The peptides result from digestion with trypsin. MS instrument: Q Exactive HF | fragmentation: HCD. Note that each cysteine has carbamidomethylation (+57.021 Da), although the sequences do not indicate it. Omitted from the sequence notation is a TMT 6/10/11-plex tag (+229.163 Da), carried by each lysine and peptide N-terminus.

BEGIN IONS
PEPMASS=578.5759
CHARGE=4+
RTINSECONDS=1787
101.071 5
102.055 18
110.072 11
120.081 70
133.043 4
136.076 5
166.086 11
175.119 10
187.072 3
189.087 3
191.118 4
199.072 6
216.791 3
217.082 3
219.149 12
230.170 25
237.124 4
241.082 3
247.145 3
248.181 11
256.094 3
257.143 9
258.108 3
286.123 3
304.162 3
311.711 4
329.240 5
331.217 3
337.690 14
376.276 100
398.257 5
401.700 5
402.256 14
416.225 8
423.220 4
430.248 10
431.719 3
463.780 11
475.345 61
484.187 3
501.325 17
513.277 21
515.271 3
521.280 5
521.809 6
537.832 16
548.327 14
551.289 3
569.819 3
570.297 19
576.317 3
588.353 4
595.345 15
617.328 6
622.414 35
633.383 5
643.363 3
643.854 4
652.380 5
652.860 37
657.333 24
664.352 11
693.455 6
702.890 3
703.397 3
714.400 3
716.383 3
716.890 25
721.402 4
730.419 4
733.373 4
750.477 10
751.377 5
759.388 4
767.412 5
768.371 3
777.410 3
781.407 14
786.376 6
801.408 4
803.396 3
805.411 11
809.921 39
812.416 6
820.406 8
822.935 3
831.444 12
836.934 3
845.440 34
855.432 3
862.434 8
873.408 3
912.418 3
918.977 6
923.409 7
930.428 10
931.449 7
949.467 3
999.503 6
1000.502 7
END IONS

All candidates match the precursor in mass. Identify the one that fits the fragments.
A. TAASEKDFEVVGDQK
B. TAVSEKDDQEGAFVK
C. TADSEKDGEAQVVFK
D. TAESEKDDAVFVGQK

Choice B, TAVSEKDDQEGAFVK.

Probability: 99%
Fragment annotation: 101.071 (imm. Q), 102.055 (imm. E), 120.081 (imm. F), 187.072 (int. EG), 189.087 (int. SE-CO), 199.072 (int. SE-H2O), 217.082 (int. SE), 219.149 (int. FV-CO), 230.170 (whole tag), 247.145 (int. FV), 258.108 (int. QE), 311.711 (y3++), 331.217 (b1+), 376.276 (y1+), 402.256 (b2+), 475.345 (y2+), 501.325 (b3+), 537.832 (b6++), 588.353 (b4+), 595.345 (b7++), 622.414 (y3+), 643.854 (b8-H2O++), 652.860 (b8++), 693.455 (y4+), 716.383 (int. KDDQ), 716.890 (b9++), 750.477 (y5+), 781.407 (b10++), 801.408 (b11-NH3++), 809.921 (b11++), 836.934 (b12-NH3++), 845.440 (b12++), 918.977 (b13++)